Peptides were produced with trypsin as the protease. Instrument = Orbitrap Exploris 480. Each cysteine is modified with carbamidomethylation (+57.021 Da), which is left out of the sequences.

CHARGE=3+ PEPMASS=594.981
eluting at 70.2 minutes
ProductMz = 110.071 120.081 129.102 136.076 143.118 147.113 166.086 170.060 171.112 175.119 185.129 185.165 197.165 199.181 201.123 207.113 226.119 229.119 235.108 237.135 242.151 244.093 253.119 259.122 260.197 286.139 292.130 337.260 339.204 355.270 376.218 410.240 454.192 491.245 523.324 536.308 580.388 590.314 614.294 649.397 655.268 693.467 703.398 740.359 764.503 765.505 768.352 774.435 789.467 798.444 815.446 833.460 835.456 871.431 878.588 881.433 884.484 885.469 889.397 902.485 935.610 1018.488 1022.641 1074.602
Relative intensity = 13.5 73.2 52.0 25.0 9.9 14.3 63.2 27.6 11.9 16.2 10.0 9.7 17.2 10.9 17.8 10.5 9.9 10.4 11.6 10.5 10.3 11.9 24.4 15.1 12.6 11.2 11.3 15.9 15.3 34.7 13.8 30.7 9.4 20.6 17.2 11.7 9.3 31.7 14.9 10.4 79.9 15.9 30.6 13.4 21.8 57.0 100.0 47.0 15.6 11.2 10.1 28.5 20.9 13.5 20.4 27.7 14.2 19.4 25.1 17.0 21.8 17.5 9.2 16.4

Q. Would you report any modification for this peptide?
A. None to report.

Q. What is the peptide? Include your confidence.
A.
- HVTDSDILQALVDASAK, almost certain, 99%

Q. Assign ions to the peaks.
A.
b7: 768.352
b6: 655.268
y1-H2O: 129.102
y8: 774.435
y6: 590.314
y7: 703.398
b8: 881.433
y5: 491.245
y9-NH3: 885.469
y2-NH3: 201.123
y9: 902.485
y1: 147.113
y9-H2O: 884.484
y4: 376.218
imm. H: 110.071
a7: 740.359
int(VDA): 286.139
b2: 237.135

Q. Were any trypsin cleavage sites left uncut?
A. No missed sites.

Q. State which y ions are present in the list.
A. y1, y4, y5, y6, y7, y8 and y9.

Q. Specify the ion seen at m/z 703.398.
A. m/z 703.398 corresponds to y7, i.e. the last 7 residues (LVDASAK), charge 1+.

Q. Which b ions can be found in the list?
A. b2, b6, b7 and b8.